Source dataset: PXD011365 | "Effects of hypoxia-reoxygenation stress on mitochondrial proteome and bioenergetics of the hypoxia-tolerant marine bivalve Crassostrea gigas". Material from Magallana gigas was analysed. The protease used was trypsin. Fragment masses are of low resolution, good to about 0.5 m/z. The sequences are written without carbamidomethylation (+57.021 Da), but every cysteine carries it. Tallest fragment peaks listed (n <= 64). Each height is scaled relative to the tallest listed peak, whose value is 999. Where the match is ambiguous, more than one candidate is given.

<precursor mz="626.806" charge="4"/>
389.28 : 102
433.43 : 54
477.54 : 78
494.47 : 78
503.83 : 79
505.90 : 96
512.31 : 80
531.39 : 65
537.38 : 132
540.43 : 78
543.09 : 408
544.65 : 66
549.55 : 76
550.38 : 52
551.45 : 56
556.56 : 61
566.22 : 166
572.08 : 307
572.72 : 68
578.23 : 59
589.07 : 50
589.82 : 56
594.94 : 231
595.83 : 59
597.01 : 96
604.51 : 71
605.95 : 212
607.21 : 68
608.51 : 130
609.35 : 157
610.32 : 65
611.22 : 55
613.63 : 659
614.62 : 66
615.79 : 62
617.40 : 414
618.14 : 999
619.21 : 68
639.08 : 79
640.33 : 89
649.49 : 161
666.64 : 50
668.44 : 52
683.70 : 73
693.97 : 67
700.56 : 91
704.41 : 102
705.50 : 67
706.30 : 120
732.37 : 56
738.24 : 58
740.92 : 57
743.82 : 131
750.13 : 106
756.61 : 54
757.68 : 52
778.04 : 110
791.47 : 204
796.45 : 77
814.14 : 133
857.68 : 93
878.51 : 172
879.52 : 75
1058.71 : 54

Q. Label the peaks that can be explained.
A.
mz,ion
389.28,y3
617.40,y5
704.41,y6
791.47,y7
878.51,y8
503.83,y9(2+)
604.51,y11(2+)
618.14,b5
505.90,b9(2+)
605.95,b11(2+)
649.49,b12(2+)
750.13,b14(2+)
814.14,b15(2+)
543.09,b15(3+)
857.68,b16(2+)
572.08,b16(3+)
1058.71,b20(2+)
706.30,b20(3+)
743.82,b21(3+)
597.01,b11-H2O(2+)
640.33,b12-H2O(2+)
619.21,b5 M+1
879.52,y8 M+1

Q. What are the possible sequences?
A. LEHHTTYAGSLSSNQSSSDLLTR (0.99)

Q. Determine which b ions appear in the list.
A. b5, b9, b11, b12, b14, b15, b16, b20 and b21.

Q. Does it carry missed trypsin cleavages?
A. No missed cleavages.

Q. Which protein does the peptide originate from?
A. Anion exchange protein (A0A8W8KXZ1), residues 278 to 300; the same sequence is also encoded elsewhere (other genes: 2).

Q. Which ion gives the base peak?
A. m/z 618.14 = b5; the first 5 residues (LEHHT), charge 1+.